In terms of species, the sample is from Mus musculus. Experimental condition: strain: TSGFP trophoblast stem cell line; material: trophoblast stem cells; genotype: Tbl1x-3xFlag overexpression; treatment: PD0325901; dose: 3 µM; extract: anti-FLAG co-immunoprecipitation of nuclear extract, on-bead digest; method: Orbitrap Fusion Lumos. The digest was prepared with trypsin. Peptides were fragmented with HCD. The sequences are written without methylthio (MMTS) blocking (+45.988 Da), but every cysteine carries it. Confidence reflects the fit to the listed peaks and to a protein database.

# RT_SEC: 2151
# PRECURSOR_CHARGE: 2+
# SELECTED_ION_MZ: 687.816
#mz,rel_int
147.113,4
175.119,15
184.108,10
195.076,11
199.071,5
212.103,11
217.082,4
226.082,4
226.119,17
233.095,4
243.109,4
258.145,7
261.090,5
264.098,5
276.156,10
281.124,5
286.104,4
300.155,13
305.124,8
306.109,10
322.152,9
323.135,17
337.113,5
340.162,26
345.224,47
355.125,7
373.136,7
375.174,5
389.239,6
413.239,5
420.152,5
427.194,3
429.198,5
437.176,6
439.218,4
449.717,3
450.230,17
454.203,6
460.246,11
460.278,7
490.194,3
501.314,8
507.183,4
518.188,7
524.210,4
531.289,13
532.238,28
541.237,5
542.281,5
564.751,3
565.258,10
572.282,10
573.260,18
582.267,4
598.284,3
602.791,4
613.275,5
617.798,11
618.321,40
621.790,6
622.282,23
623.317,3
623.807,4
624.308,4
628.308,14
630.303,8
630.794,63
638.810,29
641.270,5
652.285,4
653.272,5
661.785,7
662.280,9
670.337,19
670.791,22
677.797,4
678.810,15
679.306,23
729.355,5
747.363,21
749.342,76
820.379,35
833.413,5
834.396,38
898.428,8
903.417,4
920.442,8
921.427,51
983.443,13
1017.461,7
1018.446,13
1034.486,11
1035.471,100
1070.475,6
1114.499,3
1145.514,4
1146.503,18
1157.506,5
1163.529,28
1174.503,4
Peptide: NPQNSSQ(deam)SADGLR
Probability: 0.99
Alternatives: none found
Calculated monoisotopic mass: 1373.6171 Da
Share of listed intensity explained: 55%
Backbone bonds with an ion: 10 of 12
From protein: Splicing factor U2AF 35 kDa subunit (U2af1, Q9D883)
Organism: Mus musculus
Order not shown by the fragments: A9-D10, G11-L12
Fragment assignments:
ion	m/z
y10	1035.471
y12++	630.794
y9	921.427
y3	345.224
y6	618.321
y8	834.396
y11	1163.529
b3	340.162
y12-NH3++	622.282
parent-NH3++	679.306
y7	747.363
y11-NH3	1146.503
y11-H2O++	573.260
b3-NH3	323.135
PQ internal	226.119
parent-H2O++	678.810
y1	175.119
y10-NH3	1018.446
y5	531.289
b2	212.103
b2-NH3	195.076
a2	184.108
b3-H2O	322.152
y10-H2O	1017.461
b4	454.203
y12-H2O++	621.790
b4-NH3	437.176
y7-H2O	729.355
SQ(deam)-H2O internal	199.071
b5	541.237
QN internal	243.109
b5-NH3	524.210
SQ(deam) internal	217.082
y9-H2O	903.417
y11-H2O	1145.514
y11++	582.267
PQNS internal	427.194